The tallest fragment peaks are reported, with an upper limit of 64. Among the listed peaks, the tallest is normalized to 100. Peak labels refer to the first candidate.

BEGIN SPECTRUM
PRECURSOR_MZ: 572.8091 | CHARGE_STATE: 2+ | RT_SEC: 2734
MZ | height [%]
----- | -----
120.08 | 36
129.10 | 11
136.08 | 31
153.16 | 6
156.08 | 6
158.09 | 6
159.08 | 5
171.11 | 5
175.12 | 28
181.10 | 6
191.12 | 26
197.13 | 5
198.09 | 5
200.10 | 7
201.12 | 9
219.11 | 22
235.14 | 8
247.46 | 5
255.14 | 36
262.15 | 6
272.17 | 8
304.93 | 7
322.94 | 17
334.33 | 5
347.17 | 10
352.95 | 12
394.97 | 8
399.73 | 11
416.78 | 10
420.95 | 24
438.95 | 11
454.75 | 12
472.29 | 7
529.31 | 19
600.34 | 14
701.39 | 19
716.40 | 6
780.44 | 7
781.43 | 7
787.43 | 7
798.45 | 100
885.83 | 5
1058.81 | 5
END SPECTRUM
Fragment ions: 175.12 [y1], 262.15 [y2], 472.29 [y4], 529.31 [y5], 600.34 [y6], 701.39 [y7], 798.45 [y8], 399.73 [y8^2+], 219.11 [b2], 347.17 [b3], 158.09 [y1-17], 780.44 [y8-18], 454.75 [y9-18^2+], 191.12 [a2], 200.10 [int. AQ], 201.12 [int. LS], 120.08 [imm(F)]
Sequence: FAQPTAGPLSR, probability 0.99
Modifications: none; Chemical formula: C51H81N15O15; Theoretical neutral mass: 1143.6037 Da; Matched intensity: 56%; Bond coverage: 8 of 10; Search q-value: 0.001; Protein's organism: Salpingoeca rosetta; Observed mass: 1143.604 Da; Order taken from the database: F1-A2, P8-L9

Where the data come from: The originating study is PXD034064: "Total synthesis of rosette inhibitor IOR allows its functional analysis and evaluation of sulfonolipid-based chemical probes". Proteins were cut into peptides with trypsin.